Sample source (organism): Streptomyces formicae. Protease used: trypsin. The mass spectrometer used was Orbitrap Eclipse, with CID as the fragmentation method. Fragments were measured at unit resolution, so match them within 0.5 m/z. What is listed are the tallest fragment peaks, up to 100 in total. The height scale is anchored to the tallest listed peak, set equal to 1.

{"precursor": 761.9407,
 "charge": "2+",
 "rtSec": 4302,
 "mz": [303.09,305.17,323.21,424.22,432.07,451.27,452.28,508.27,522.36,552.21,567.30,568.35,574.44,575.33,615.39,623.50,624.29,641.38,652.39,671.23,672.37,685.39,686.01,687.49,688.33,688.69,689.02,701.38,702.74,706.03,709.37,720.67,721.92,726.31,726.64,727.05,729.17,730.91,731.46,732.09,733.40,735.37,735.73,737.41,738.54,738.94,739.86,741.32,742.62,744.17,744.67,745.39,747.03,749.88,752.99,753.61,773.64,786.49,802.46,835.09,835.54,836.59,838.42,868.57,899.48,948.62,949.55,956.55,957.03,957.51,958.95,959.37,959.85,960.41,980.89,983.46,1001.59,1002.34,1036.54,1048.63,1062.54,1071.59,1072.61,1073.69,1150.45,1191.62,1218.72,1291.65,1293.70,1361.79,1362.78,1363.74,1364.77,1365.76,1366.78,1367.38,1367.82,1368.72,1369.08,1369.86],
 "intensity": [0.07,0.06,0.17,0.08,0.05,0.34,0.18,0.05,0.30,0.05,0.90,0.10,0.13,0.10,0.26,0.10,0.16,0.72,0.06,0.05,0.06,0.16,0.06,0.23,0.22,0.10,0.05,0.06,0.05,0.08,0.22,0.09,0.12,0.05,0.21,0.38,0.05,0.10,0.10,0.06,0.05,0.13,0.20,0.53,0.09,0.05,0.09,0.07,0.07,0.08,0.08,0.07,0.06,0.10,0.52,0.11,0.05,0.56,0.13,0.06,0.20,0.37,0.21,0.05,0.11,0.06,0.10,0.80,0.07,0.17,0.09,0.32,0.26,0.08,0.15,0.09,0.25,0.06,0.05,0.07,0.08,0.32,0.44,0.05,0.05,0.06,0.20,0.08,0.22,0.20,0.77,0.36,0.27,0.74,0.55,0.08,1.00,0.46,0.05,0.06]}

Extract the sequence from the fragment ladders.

The 2+ precursor ion, m/z 761.9407, has neutral mass 1521.867 Da.

Beginning at water plus a proton (19.018), read the y ions from the C-terminus:
y1 451.27: +432.25 = K(+304.21)
y2 522.36: +71.09 = A
y3 685.39: +163.03 = Y
y4 786.49: +101.10 = T
y5 899.48: +112.99 = L/I
y6 956.55: +57.07 = G
y7 1071.59: +115.04 = D
From: last y ion; to: whole peptide (MH+); difference: 451.28 = F with the terminal +304.21

b ladder, read from the N-terminal end, beginning with a proton (1.007):
b1 452.28: +451.27 = F with the terminal +304.21
b2 567.30: +115.02 = D
b3 624.29: +56.99 = G
b4 737.41: +113.12 = L/I
b5 838.42: +101.01 = T
b6 1001.59: +163.17 = Y
b7 1072.61: +71.02 = A
Last b ion to MH+ minus water: 432.25 = K(+304.21)

[TMTpro]-FDGITYAK[TMTpro], calculated mass 1521.869 Da, is the peptide that was matched. Telling L from I takes more than these masses.

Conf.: 99%
Peak identities:
451.27 → y(1)
522.36 → y(2)
685.39 → y(3)
786.49 → y(4)
899.48 → y(5)
956.55 → y(6)
1071.59 → y(7)
452.28 → b(1)
567.30 → b(2)
624.29 → b(3)
737.41 → b(4)
838.42 → b(5)
1001.59 → b(6)
1072.61 → b(7)
983.46 → b(6)-H2O
424.22 → a(1)
709.37 → a(4)
752.99 → precursor-H2O^2+
568.35 → b(2) isotope
738.54 → b(4) isotope
1073.69 → b(7) isotope